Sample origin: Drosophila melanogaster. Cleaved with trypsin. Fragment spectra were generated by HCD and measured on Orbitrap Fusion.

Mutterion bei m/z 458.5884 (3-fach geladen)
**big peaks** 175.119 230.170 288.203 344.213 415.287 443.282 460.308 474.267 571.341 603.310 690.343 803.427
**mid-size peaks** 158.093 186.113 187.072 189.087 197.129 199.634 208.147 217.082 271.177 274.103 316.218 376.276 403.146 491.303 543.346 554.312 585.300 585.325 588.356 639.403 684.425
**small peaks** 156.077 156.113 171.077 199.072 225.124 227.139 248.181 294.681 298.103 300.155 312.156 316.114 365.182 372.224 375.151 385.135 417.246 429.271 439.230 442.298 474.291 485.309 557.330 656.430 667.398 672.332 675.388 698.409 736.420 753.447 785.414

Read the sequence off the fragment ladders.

The precursor at m/z 458.5884, charge 3+, has a neutral mass of 1372.743 Da.

Start at 19.018 (water plus a proton) and follow the y series from the C-terminus:
y1 175.119: +156.101 = R
y2 288.203: +113.084 = L/I
y3 417.246: +129.043 = E
y4 474.267: +57.021 = G
y5 603.310: +129.043 = E
y6 690.343: +87.033 = S
y7 803.427: +113.084 = L/I
The last y ion falls 570.32 short of MH+, which corresponds to an unassigned stretch

b-ion ladder, read starting at the N-terminus, from a single proton (1.007):
b1 344.213: +343.206 = N with the terminal +229.16
b2 443.282: +99.069 = V
b3 571.341: +128.059 = Q
b4 684.425: +113.084 = L/I

Matched to (tmt)-NVQLSEGEIR, 1372.751 Da calc. The masses do not tell L from I, so that choice is not read from the ladders.

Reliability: very likely
Annotation:
344.21: b1
443.28: b2
571.34: b3
690.34: y6
474.27: y4
288.20: y2
415.29: a2
603.31: y5
175.12: y1
230.17: tag ion
803.43: y7
543.35: a3
271.18: y2-NH3
316.22: a1
585.30: y5-H2O
217.08: int. SE
189.09: int. SE-CO
684.43: b4
158.09: y1-NH3
187.07: int. EG
403.15: int. SEGE
274.10: int. SEG
554.31: b3-NH3
316.11: int. EGE
672.33: y6-H2O
753.45: b5-H2O
298.10: int. EGE-H2O
667.40: b4-NH3
199.07: int. SE-H2O
785.41: y7-H2O
417.25: y3
656.43: a4
300.16: int. GEI